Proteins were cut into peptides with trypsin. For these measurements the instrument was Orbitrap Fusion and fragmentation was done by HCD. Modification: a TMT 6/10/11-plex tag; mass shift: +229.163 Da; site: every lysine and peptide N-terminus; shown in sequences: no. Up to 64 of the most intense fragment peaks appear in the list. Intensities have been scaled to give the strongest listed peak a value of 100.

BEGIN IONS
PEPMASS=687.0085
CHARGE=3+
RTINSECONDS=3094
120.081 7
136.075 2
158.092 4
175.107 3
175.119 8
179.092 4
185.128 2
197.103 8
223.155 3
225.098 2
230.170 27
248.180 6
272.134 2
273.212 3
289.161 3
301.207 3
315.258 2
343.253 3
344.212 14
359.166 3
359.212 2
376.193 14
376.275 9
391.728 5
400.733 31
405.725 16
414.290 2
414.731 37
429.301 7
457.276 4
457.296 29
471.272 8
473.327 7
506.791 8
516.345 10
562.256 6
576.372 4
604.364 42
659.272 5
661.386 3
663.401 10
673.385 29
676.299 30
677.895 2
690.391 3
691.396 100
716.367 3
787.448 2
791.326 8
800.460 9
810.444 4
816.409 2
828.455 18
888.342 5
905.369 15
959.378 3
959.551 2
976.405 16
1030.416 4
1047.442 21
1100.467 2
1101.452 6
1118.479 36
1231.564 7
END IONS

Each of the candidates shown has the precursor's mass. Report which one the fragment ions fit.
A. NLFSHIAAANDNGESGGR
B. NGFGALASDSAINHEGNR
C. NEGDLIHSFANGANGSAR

A, NLFSHIAAANDNGESGGR.

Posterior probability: 0.99
Ion assignments: b(4) (691.40), b(3) (604.36), b(5)^2 (414.73), y(12) (1118.48), y(7) (676.30), b(4)-18 (673.39), b(2) (457.30), tag ion (230.17), y(11) (1047.44), b(5) (828.46), y(10) (976.41), b(5)-18^2 (405.73), y(9) (905.37), y(4) (376.19), b(1) (344.21), a(4) (663.40), a(5) (800.46), b(7)^2 (506.79), y(8) (791.33), y(1) (175.12), int(SH-28) (197.10), b(6)^2 (471.27), y(13) (1231.56), a(2) (429.30), imm. F (120.08), y(12)-17 (1101.45), y(6) (562.26), y(7)-17 (659.27), y(9)-17 (888.34), b(5)-18 (810.44), y(1)-17 (158.09), a(3) (576.37), y(11)-17 (1030.42), y(4)-17 (359.17), y(3) (289.16), y(10)-17 (959.38), int(SH) (225.10), y(12)-18 (1100.47), int(IA) (185.13), y(3)-17 (272.13)